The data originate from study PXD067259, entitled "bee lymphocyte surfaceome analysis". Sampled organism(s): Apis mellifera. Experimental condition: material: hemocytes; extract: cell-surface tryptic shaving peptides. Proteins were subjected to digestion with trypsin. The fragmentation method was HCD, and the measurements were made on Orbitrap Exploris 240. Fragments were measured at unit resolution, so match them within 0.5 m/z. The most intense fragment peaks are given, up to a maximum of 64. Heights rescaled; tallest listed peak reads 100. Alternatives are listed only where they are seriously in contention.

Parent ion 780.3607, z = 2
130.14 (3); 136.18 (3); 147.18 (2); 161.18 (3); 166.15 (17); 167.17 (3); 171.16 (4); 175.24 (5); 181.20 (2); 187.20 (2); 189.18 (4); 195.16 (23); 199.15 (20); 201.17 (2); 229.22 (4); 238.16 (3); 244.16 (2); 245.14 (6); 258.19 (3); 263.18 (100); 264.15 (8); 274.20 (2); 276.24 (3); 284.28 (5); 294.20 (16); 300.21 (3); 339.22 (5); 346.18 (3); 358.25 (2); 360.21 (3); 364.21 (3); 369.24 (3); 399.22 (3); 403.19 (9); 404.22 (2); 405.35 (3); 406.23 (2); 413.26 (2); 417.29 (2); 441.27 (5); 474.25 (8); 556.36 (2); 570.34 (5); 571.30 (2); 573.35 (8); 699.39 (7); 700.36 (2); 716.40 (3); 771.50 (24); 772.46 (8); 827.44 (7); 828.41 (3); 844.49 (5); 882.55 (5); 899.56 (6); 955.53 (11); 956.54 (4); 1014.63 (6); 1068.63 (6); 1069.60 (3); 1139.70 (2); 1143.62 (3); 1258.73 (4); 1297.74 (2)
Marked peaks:
166.15: y1 +M[Oxidation]
263.18: y2 +P
364.21: y3 +T
195.16: b2 +GH
294.20: b3 +V
441.27: b4 +F
570.34: b5 +E
699.39: b6 +E
827.44: b7 +Q
955.53: b8 +Q
1068.63: b9 +I
1139.70: b10 +A
1297.74: b12 +GT
245.14: y2-H2O
346.18: y3-H2O
403.19: y4-H2O
474.25: y5-H2O
716.40: y7-NH3
844.49: y8-NH3
276.24: b3-H2O
413.26: a4
771.50: parent-H2O^2
571.30: b5 M+1
700.36: b6 M+1
828.41: b7 M+1
956.54: b8 M+1
1069.60: b9 M+1
Ranked matches: {"GHVFEEQQIAGTPM[Oxidation]": "99%"}
Chemical formula: C67H102N18O23S
Calculated mass: 1558.7086 Da
Precursor mass error: -1.1 ppm
Share of listed intensity explained: 65%
Cleavages seen: 12 of 13
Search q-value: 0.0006
Protein: Translation elongation factor 2 isoform X1 (409167, A0A7M7IFF9)
Taxon: Apis mellifera
Neutral mass: 1558.707 Da
Cleavage: one end was not made by the enzyme